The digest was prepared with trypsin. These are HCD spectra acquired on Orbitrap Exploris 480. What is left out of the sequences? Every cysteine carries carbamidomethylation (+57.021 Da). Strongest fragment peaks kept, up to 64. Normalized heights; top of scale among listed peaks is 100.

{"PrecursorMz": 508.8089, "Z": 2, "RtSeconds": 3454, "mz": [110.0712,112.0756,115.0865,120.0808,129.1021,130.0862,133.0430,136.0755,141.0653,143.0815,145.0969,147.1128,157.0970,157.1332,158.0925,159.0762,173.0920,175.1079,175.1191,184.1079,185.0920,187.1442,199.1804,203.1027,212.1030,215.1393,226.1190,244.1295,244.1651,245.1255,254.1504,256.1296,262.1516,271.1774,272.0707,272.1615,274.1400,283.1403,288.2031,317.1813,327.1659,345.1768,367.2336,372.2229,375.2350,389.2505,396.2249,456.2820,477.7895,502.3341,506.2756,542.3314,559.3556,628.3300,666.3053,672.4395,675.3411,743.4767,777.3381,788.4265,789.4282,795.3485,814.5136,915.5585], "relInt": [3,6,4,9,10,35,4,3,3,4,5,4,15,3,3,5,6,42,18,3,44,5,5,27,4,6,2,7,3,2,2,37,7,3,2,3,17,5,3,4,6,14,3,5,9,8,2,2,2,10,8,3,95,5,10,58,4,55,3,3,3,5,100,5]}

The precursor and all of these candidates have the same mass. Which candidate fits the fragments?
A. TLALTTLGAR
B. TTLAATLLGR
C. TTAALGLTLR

Candidate C: TTAALGLTLR.

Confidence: 99%
Annotated peaks: 175.12 y_1 | 288.20 y_2 | 389.25 y_3 | 502.33 y_4 | 559.36 y_5 | 672.44 y_6 | 743.48 y_7 | 814.51 y_8 | 915.56 y_9 | 203.10 b_2 | 274.14 b_3 | 345.18 b_4 | 158.09 y_1-NH3 | 271.18 y_2-NH3 | 372.22 y_3-NH3 | 542.33 y_5-NH3 | 185.09 b_2-H2O | 256.13 b_3-H2O | 327.17 b_4-H2O | 175.11 a_2 | 317.18 a_4 | 115.09 internal AA-CO | 143.08 internal AA | 145.10 internal TA-CO | 173.09 internal TA | 187.14 internal LT-CO | 215.14 internal LT | 226.12 internal TAA-H2O | 244.13 internal TAA | 254.15 internal GLT-H2O | 272.16 internal GLT